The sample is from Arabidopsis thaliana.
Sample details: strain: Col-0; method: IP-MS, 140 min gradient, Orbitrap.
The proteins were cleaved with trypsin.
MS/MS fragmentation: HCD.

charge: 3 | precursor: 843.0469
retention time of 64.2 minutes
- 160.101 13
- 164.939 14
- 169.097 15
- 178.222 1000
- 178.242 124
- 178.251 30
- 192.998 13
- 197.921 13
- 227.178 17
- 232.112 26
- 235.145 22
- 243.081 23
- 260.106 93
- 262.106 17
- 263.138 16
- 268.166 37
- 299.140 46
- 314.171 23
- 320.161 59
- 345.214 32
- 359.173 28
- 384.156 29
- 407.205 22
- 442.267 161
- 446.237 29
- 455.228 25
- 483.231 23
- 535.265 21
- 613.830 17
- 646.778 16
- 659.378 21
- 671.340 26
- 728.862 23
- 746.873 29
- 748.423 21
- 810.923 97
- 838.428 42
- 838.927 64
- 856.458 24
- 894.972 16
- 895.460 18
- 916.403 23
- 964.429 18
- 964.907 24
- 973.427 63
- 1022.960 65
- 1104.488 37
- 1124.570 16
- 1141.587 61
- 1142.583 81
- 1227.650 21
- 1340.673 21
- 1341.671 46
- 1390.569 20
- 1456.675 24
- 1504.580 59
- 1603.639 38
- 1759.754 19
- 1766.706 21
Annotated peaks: [(345.214, "y3+"), (442.267, "y4+"), (856.458, "y7+"), (613.830, "y10++"), (1341.671, "y11+"), (671.340, "y11++"), (1456.675, "y12+"), (728.862, "y12++"), (916.403, "y15++"), (973.427, "y16++"), (1022.960, "y17++"), (1104.488, "y18++"), (320.161, "b3+"), (483.231, "b4+"), (964.429, "y16-H2O++"), (964.907, "y16-NH3++"), (455.228, "a4+"), (384.156, "internal-GYY")]
Interpretation: VGYYVNN[Ammonia-loss]DYDDEQLREEPPTK
Confidence: more likely than not
Other contenders: VGYYVN[Ammonia-loss]NDYDDEQLREEPPTK (less likely)
Neutral mass: 2526.119 Da